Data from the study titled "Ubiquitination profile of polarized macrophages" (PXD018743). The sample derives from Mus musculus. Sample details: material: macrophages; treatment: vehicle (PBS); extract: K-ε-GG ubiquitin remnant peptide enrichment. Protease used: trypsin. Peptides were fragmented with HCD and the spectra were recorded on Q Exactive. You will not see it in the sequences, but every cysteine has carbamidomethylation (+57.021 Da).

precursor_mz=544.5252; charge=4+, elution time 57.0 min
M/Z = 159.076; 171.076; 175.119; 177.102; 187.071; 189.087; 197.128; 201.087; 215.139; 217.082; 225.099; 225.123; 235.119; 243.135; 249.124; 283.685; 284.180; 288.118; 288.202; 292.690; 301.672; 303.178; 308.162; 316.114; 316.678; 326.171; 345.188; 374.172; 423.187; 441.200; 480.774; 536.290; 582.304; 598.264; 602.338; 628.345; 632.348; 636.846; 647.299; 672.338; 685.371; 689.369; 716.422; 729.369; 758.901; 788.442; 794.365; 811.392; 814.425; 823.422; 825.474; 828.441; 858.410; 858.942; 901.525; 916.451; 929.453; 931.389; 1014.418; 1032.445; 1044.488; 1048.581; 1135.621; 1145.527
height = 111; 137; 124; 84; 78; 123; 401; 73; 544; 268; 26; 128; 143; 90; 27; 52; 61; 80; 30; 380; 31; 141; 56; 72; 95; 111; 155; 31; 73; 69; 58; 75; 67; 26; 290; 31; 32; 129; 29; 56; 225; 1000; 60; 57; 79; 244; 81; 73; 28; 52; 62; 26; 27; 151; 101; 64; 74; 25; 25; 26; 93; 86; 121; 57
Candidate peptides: {"ELTDAEFPHSFLVSGK[GG]QR": "very high, 99%"}
Formula: C96H147N27O31
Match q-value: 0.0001
Organism: Mus musculus
Observed mass: 2174.072 Da
Residues whose order the peaks leave open: E1-L2, G15-K16
Assigned peaks: DA-CO internal at 159.076; y1+ at 175.119; DA internal at 187.071; TD-CO internal at 189.087; AE internal at 201.087; a2+ at 215.139; TD internal at 217.082; HS internal at 225.099; b2-H2O+ at 225.123; PH internal at 235.119; b2+ at 243.135; TDA internal at 288.118; y4++ at 301.672; y2+ at 303.178; DAE internal at 316.114; b3-H2O+ at 326.171; y5++ at 345.188; EFP internal at 374.172; b4-H2O+ at 441.200; PHSFL internal at 582.304; y4+ at 602.338; y10++ at 636.846; y5-NH3+ at 672.338; y11++ at 685.371; y5+ at 689.369; y12++ at 758.901; y6+ at 788.442; y13-H2O++ at 814.425; y13++ at 823.422; y14++ at 858.942; y7+ at 901.525; y15++ at 916.451; y8+ at 1048.581; y9+ at 1135.621